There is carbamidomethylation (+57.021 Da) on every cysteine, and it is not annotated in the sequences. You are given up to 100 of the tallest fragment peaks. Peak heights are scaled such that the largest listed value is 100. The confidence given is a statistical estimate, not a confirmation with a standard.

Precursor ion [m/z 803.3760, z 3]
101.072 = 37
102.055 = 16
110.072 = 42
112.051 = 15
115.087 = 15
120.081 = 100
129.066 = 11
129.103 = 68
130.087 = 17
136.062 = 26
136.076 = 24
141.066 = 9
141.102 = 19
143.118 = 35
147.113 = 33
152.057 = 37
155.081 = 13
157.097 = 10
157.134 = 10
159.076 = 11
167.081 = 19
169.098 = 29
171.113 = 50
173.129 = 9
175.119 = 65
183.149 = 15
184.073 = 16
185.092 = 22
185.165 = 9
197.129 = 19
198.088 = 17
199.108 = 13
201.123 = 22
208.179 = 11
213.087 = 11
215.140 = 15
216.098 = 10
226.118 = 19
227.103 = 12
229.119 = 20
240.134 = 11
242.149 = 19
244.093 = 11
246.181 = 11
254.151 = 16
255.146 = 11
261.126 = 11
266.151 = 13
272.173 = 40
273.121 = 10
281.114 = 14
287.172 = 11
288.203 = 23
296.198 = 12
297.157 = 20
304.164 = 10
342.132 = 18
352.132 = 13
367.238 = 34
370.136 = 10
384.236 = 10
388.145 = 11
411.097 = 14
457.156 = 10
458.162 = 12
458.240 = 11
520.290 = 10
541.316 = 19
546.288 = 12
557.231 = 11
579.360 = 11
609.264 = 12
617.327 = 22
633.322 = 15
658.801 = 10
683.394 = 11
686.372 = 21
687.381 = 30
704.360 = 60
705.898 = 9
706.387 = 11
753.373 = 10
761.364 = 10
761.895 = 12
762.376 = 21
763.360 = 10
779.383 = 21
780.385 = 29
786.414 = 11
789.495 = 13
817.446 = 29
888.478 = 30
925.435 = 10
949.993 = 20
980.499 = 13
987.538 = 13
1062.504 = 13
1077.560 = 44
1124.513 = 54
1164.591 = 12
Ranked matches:
1. QRVPS(ph)NDPAQASPSLFSLEER [0.85]
2. QRVPSNDPAQAS(ph)PSLFSLEER [0.15]
The doubt is over which residue is modified.
Modifications: phosphorylation on S5
Calculated monoisotopic mass: 2407.1169 Da
Precursor mass error: -4.5 ppm
Intensity explained: 22%
Bond coverage: 9 of 20
From protein: AMI1 protein (eat-3, Q7SDY4)
Organism: Neurospora crassa
What each peak is under the best match: 101.07: a1; 102.06: E immonium; 120.08: F immonium; 175.12: y1; 297.16: internal PAQ; 304.16: y2; 384.24: b3; 546.29: y4; 633.32: y5; 762.38: y6-H2O; 763.36: y6-NH3; 779.38: b7-H3PO4; 780.39: y6; 980.50: y8; 1077.56: y9; 1164.59: y10

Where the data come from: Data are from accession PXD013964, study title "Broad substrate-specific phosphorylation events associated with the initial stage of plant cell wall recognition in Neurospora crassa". Source species: Neurospora crassa. Proteolytic enzyme: trypsin. The mass spectrometer was Q Exactive.